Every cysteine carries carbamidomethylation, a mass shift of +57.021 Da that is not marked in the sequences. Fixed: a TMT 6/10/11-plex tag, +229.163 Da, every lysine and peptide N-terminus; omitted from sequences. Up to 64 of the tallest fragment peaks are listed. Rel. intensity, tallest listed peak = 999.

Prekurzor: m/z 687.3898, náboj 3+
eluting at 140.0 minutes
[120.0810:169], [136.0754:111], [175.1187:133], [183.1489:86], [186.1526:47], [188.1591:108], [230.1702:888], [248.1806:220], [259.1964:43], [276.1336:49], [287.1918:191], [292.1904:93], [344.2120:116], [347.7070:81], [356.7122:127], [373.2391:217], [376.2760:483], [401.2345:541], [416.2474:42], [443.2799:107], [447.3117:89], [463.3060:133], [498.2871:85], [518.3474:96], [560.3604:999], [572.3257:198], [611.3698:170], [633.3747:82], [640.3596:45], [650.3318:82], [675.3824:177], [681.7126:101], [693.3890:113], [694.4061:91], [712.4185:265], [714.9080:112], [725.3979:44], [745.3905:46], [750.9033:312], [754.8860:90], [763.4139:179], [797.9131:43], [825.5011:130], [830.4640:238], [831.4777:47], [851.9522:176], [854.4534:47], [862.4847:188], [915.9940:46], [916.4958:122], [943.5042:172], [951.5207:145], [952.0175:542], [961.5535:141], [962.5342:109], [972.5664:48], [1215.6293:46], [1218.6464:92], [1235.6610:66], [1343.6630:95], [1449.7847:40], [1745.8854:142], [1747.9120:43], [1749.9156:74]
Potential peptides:
  GNPITIFQERDPSK [0.99]
Elemental formula: C86[13C]8H152N22[15N]2O27; Calculated monoisotopic mass: 2059.1468 Da; Precursor mass error: +0.4 ppm; Intensity explained: 57%; Backbone bonds with an ion: 12 of 13; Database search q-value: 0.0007; Protein match: Glyceraldehyde-3-phosphate dehydrogenase (GAPDH, P04406); Order taken from the database: Q8-E9
Interpreted peaks:
[120.0810:169] "imm(F)", [136.0754:111] "unassigned", [175.1187:133] "unassigned", [183.1489:86] "unassigned", [186.1526:47] "unassigned", [188.1591:108] "unassigned", [230.1702:888] "whole tag", [248.1806:220] "unassigned", [259.1964:43] "a1", [276.1336:49] "int. FQ", [287.1918:191] "b1", [292.1904:93] "unassigned", [344.2120:116] "unassigned", [347.7070:81] "unassigned", [356.7122:127] "unassigned", [373.2391:217] "a2", [376.2760:483] "y1", [401.2345:541] "b2", [416.2474:42] "y5^2", [443.2799:107] "unassigned", [447.3117:89] "unassigned", [463.3060:133] "y2", [498.2871:85] "b3", [518.3474:96] "unassigned", [560.3604:999] "y3", [572.3257:198] "unassigned", [611.3698:170] "b4", [633.3747:82] "unassigned", [640.3596:45] "unassigned", [650.3318:82] "unassigned", [675.3824:177] "y4", [681.7126:101] "precursor-NH3^3", [693.3890:113] "b10^2", [694.4061:91] "b5-H2O", [712.4185:265] "b5", [714.9080:112] "unassigned", [725.3979:44] "y10^2", [745.3905:46] "unassigned", [750.9033:312] "b11^2", [754.8860:90] "unassigned", [763.4139:179] "unassigned", [797.9131:43] "unassigned", [825.5011:130] "b6", [830.4640:238] "y12^2", [831.4777:47] "unassigned", [851.9522:176] "unassigned", [854.4534:47] "unassigned", [862.4847:188] "unassigned", [915.9940:46] "unassigned", [916.4958:122] "unassigned", [943.5042:172] "y6-NH3", [951.5207:145] "unassigned", [952.0175:542] "unassigned", [961.5535:141] "unassigned", [962.5342:109] "unassigned", [972.5664:48] "b7", [1215.6293:46] "unassigned", [1218.6464:92] "unassigned", [1235.6610:66] "y8", [1343.6630:95] "unassigned", [1449.7847:40] "y10", [1745.8854:142] "unassigned", [1747.9120:43] "unassigned", [1749.9156:74] "unassigned"

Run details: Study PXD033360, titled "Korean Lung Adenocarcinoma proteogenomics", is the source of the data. Taxon: Homo sapiens. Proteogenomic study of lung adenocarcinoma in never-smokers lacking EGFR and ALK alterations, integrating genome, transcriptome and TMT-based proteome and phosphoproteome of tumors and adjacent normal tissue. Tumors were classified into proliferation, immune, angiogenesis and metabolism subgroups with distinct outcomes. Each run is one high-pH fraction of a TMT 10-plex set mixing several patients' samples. Peptides were produced with trypsin as the protease. MS instrument: Q Exactive | fragmentation: HCD.